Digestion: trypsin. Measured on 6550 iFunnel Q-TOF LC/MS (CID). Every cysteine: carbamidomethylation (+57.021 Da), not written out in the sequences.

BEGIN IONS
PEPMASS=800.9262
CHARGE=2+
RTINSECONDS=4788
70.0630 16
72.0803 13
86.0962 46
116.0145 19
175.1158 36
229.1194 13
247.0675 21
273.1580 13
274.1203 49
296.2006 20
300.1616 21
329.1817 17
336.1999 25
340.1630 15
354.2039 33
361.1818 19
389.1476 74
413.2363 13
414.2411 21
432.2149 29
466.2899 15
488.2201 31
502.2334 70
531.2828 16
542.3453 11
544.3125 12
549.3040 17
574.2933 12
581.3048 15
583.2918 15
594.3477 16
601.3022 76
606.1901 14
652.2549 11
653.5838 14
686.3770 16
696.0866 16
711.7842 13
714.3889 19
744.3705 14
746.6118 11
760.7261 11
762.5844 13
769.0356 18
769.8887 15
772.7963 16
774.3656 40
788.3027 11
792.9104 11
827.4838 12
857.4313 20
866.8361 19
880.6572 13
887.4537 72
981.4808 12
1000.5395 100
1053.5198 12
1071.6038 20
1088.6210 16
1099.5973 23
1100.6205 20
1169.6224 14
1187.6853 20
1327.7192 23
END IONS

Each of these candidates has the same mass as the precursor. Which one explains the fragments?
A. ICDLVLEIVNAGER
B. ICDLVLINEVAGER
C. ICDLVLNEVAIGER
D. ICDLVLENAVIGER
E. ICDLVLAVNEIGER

ICDLVLINEVAGER, choice B. The number of matched b and y ions is 14 for A, 17 for B, 12 for C, 12 for D and 12 for E.

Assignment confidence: 0.99
Peak identities: 72.08 -> Imm-V, 86.10 -> Imm-L/I, 175.12 -> y1, 229.12 -> internal DL, 274.12 -> b2, 361.18 -> y3, 389.15 -> b3, 432.21 -> y4, 502.23 -> b4, 531.28 -> y5, 583.29 -> b5-H2O, 601.30 -> b5, 714.39 -> b6, 744.37 -> y13++, 774.37 -> y7, 827.48 -> b7, 887.45 -> y8, 1000.54 -> y9, 1053.52 -> b9-NH3, 1099.60 -> y10, 1169.62 -> b10, 1327.72 -> y12